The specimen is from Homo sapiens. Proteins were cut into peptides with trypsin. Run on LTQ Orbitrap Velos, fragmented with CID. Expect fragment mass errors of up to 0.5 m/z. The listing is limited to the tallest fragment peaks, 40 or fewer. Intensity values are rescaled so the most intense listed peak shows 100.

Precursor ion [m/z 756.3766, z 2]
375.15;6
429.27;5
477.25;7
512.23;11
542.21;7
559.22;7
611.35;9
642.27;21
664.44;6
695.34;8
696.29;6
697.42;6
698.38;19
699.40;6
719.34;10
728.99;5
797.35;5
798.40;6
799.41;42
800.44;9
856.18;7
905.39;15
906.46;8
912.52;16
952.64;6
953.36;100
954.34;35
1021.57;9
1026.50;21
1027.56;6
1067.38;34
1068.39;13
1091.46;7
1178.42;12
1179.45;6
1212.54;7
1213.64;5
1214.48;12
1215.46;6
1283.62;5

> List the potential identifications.
LALFNPDVC[Carbamidomethyl]WDR[Label:13C(6)] (secure, 99%)

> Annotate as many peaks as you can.
- 953.36: y7
- 954.34: y7 M+1
- 1067.38: y8
- 642.27: y4
- 1068.39: y8 M+1
- 1214.48: y9
- 542.21: b5-NH3
- 559.22: b5
- 477.25: y7^2
- 856.18: y6
- 664.44: y10^2
- 1215.46: y9 M+1

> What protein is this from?
Cytochrome c oxidase subunit NDUFA4 (NDUFA4, O00483), residues 36 to 47.

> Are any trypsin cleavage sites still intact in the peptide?
None.

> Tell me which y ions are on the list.
y4, y6, y7, y8, y9 and y10.

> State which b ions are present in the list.
b5.